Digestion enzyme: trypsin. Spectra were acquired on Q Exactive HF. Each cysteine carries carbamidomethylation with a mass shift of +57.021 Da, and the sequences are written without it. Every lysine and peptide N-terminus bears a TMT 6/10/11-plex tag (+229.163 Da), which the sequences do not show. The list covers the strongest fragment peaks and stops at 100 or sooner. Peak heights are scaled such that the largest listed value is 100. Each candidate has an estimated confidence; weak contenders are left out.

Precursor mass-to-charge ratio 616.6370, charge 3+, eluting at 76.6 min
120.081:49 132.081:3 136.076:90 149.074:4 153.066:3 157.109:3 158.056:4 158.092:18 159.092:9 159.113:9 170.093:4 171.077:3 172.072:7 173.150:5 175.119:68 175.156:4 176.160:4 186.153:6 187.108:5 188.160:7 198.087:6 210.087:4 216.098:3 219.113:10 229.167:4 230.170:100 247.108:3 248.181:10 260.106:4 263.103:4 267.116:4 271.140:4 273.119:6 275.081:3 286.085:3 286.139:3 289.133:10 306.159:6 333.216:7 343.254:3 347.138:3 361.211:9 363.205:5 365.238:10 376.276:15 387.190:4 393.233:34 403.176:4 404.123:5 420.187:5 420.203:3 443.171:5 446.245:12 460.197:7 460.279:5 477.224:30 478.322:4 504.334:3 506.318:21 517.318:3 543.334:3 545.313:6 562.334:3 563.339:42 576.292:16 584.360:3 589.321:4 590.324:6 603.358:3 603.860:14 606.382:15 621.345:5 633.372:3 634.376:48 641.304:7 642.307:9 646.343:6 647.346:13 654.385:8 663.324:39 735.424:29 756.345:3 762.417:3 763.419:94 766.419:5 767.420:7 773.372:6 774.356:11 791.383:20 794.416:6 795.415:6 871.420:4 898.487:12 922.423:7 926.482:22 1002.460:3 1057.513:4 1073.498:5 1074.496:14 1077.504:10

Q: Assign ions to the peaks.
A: y1 175.12 | y2 306.16 | y3 420.20 | y4 477.22 | y5 576.29 | y6 663.32 | y7 791.38 | y8 922.42 | b1 393.23 | b2 506.32 | b3 563.34 | b4 634.38 | b5 763.42 | b6 926.48 | b7 1057.51 | y1-H2O 157.11 | y1-NH3 158.09 | y2-NH3 289.13 | y3-NH3 403.18 | y4-NH3 460.20 | y7-H2O 773.37 | y7-NH3 774.36 | y7-H2O 2+ 387.19 | a1 365.24 | a2 478.32 | a4 606.38 | a5 735.42 | a6 898.49 | SV-CO internal 159.11 | GN internal 172.07 | SV internal 187.11 | QS-H2O internal 198.09 | QS internal 216.10 | MQ internal 260.11 | VGN internal 271.14 | MQS internal 347.14 | Imm-Y 136.08 | whole tag 230.17

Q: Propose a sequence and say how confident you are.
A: YLGAEYMQSVGNMR
Confidence: very strong
Other possibilities: n/a

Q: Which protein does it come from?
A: Serotransferrin (Tf, Q921I1), residues 668 to 681.

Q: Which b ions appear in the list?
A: b1, b2, b3, b4, b5, b6 and b7.